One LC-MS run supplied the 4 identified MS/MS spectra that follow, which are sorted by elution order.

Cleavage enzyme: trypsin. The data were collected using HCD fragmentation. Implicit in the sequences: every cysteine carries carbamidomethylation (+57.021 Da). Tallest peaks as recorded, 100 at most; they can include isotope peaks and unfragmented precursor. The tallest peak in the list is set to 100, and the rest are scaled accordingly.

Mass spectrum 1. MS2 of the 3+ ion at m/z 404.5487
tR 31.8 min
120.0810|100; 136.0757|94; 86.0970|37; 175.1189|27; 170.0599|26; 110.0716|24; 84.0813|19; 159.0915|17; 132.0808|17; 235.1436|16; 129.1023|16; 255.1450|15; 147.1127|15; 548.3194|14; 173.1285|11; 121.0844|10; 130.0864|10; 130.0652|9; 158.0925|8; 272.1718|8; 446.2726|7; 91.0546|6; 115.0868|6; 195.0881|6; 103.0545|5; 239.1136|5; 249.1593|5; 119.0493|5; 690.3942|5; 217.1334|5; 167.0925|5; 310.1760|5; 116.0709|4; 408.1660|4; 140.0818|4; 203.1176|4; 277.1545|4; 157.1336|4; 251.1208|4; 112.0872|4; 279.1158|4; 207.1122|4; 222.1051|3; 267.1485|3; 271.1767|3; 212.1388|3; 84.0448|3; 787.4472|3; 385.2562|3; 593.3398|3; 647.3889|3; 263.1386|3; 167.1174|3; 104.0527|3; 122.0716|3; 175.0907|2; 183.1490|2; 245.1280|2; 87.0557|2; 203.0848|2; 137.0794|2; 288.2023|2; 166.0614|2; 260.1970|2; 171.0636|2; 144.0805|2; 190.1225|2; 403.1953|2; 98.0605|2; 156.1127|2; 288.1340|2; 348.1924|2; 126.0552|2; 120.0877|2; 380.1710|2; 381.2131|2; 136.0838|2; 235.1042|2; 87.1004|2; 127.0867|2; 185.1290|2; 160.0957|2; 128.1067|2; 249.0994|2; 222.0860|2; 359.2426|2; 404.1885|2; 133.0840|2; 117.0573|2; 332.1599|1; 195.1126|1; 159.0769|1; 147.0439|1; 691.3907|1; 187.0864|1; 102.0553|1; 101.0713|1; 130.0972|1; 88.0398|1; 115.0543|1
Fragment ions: 175.1189 y1, 288.2023 y2, 359.2426 y3, 446.2726 y4, 593.3398 y5, 690.3942 y6, 787.4472 y7, 288.1340 b2, 158.0925 y1-NH3, 271.1767 y2-NH3, 332.1599 int. PFS, 403.1953 int. PFSA, 86.0970 imm L/I, 110.0716 imm H, 112.0872 imm R-NH3, 120.0810 imm F, 159.0915 imm W, 87.1004 imm L/I iso1, 121.0844 imm F iso1, 160.0957 imm W iso1
Proposed sequence: WTHPPFSAIR (99%)
Error: -0.4 ppm
Bond coverage: 8 of 9
Observed mass: 1210.624 Da
Order not shown by the fragments: W1-T2

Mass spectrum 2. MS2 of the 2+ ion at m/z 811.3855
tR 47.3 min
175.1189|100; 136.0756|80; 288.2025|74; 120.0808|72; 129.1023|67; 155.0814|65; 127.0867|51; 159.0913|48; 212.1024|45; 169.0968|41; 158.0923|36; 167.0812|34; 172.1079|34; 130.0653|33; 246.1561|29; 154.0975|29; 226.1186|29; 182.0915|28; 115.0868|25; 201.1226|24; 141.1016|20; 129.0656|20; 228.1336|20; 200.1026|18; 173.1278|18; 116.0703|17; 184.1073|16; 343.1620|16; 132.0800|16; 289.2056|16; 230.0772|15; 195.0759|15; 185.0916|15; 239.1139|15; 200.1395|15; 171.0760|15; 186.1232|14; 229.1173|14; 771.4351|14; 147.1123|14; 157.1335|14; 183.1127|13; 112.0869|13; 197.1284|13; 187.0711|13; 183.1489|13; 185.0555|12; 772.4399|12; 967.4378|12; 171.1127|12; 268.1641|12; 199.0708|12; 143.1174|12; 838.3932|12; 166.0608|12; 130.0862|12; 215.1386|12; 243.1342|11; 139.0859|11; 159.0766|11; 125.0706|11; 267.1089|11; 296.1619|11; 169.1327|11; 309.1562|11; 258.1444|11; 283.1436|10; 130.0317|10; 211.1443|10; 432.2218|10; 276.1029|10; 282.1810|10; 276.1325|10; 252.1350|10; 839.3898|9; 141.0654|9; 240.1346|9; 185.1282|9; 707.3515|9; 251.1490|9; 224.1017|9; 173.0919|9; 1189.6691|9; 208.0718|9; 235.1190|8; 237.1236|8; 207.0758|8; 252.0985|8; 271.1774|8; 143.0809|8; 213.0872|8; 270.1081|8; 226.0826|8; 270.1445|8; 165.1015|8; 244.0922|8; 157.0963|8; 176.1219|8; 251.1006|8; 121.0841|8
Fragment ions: 175.1189 y1, 246.1561 y2, 432.2218 y4, 707.3515 y6, 838.3932 y7, 967.4378 y8, 200.1026 b2, 158.0923 y1-NH3, 182.0915 b2-H2O, 296.1619 b3-NH3, 172.1079 a2, 112.0869 imm R-NH3, 120.0808 imm F, 121.0841 imm F iso1, 176.1219 y1 iso1, 839.3898 y7 iso1
Proposed sequence: QALDNLEMFQGEAR (99%)
Error: -0.1 ppm
Bond coverage: 7 of 13
Observed mass: 1620.756 Da
Order not shown by the fragments: Q1-A2, L3-L6, F9-Q10, G11-E12

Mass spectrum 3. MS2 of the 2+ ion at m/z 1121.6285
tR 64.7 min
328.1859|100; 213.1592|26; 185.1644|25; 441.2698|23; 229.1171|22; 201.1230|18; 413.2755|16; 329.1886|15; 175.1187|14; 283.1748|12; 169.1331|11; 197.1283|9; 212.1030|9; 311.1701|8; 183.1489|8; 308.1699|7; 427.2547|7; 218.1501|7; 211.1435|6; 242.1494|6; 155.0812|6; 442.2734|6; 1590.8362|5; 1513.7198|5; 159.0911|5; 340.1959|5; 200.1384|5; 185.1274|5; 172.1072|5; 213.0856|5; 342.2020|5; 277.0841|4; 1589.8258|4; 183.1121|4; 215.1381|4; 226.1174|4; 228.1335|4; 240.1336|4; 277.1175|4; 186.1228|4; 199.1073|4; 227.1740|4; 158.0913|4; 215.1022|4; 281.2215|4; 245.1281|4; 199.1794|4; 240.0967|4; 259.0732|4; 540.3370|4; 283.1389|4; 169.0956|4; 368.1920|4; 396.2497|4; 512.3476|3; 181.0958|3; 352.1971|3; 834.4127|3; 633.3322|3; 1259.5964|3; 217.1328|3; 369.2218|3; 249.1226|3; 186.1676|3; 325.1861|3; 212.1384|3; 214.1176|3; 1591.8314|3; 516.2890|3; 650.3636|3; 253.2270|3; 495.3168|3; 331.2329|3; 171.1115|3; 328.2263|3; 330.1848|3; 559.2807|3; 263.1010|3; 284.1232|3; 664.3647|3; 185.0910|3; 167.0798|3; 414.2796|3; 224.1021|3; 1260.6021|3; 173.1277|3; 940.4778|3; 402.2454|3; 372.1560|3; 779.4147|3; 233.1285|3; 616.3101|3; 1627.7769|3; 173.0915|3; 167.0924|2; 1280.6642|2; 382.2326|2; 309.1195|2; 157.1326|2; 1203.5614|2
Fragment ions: 218.1501 y2, 331.2329 y3, 664.3647 y6, 940.4778 y8, 1589.8258 y15, 213.1592 b2, 328.1859 b3, 441.2698 b4, 540.3370 b5, 200.1384 y2-H2O, 201.1230 y2-NH3, 185.1644 a2, 413.2755 a4, 212.1030 int. GPG, 283.1748 int. PGK, 311.1701 int. PVN, 340.1959 int. GPGK, 368.1920 int. PVNG, 427.2547 int. VDLV, 186.1676 a2 iso1, 329.1886 b3 iso1, 414.2796 a4 iso1, 442.2734 b4 iso1, 1590.8362 y15 iso1, 1591.8314 y15 iso2
Proposed sequence: LVDLVIPVNGPGKFEAFDLAK (90%)
Error: +0.7 ppm
Bond coverage: 9 of 20
Observed mass: 2241.242 Da
Order not shown by the fragments: L1-V2, P7-K13, F14-E15, A16-D18, A20-K21

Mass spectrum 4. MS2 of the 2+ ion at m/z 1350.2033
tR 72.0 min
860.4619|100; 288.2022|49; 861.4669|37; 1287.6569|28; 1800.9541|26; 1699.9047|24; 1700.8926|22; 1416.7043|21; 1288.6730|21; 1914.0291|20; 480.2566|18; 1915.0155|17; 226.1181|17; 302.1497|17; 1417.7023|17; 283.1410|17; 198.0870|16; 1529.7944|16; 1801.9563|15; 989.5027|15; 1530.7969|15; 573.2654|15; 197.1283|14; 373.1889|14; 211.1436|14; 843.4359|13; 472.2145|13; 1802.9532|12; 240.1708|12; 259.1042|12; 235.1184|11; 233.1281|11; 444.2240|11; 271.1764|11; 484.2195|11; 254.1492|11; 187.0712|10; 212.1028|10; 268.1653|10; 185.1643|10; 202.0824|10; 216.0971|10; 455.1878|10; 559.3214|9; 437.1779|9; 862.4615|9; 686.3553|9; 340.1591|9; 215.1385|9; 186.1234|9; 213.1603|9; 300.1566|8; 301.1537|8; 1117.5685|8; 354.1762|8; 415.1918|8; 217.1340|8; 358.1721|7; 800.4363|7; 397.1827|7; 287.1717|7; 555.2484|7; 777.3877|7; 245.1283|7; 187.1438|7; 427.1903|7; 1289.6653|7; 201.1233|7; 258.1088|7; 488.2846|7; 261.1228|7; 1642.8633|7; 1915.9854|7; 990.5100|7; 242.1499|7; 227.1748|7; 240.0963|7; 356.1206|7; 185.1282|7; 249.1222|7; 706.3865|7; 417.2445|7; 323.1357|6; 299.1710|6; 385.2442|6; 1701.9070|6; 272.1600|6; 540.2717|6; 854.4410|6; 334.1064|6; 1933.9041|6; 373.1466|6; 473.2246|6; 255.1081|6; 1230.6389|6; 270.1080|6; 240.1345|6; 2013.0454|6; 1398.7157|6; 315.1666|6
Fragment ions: 288.2022 y2, 417.2445 y3, 488.2846 y4, 559.3214 y5, 706.3865 y6, 860.4619 y8, 989.5027 y9, 1117.5685 y10, 1230.6389 y11, 1287.6569 y12, 1416.7043 y13, 1529.7944 y14, 1642.8633 y15, 1699.9047 y16, 1800.9541 y17, 1914.0291 y18, 216.0971 b3, 315.1666 b4, 573.2654 b8, 271.1764 y2-NH3, 843.4359 y8-NH3, 1398.7157 y13-H2O, 198.0870 b3-H2O, 354.1762 b5-H2O, 555.2484 b8-H2O, 287.1717 a4, 185.1643 int. VL-CO, 187.0712 int. EG, 187.1438 int. LT-CO, 197.1283 int. LT-H2O, 202.0824 int. SN, 213.1603 int. VL, 215.1385 int. LT, 227.1748 int. LI, 240.0963 int. QE-H2O, 242.1499 int. LQ, 254.1492 int. LTG-H2O, 258.1088 int. QE, 259.1042 int. GSN, 272.1600 int. LTG, 299.1710 int. GLQ, 300.1566 int. IEG, 302.1497 int. PGF, 358.1721 int. GSNV, 373.1889 int. PGFA, 385.2442 int. LTGL, 444.2240 int. PGFAA, 861.4669 y8 iso1, 990.5100 y9 iso1, 1417.7023 y13 iso1, 1530.7969 y14 iso1, 1801.9563 y17 iso1, 1802.9532 y17 iso2
Proposed sequence: ASGVGGGSNVLTGLIEGLQEPGFAAELR (99%)
Error: -0.2 ppm
Bond coverage: 19 of 27
Observed mass: 2698.392 Da
Order not shown by the fragments: A1-G3, G5-S8, N9-V10, P21-G22, L27-R28